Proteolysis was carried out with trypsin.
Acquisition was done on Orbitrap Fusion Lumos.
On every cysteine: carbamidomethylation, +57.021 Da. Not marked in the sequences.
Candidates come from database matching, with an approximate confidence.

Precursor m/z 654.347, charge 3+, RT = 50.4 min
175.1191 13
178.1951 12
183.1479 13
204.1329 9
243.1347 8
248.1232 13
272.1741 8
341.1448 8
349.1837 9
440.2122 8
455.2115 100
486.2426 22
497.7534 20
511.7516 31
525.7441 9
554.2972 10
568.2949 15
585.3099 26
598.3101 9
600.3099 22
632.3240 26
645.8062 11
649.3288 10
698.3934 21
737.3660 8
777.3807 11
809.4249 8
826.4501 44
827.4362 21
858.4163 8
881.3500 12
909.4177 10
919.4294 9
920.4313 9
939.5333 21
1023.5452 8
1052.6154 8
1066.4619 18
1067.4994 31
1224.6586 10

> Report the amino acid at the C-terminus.
R (arginine).

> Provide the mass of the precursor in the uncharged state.
The neutral mass is 1960.019 Da, from (m/z − 1.00728) × 3.

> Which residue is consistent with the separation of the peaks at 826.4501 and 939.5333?
The peaks are 113.0832 apart, matching leucine or isoleucine (L/I) with residue mass 113.0841.

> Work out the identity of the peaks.
175.1191 y1+ +R, 349.1837 y3+ +SS, 486.2426 y4+ +H, 585.3099 y5+ +V, 698.3934 y6+ +L, 826.4501 y7+ +Q, 939.5333 y8+ +I, 1052.6154 y9+ +I, 1224.6586 y11+ +GD, 600.3099 b5+, 737.3660 b6+ +H, 909.4177 b8+ +GD, 455.2115 b8++, 511.7516 b9++ +I, 568.2949 b10++ +I, 632.3240 b11++ +Q, 809.4249 y7-NH3+

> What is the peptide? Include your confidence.
NRDTLHGDIIQLVHSSR (confidence 99%)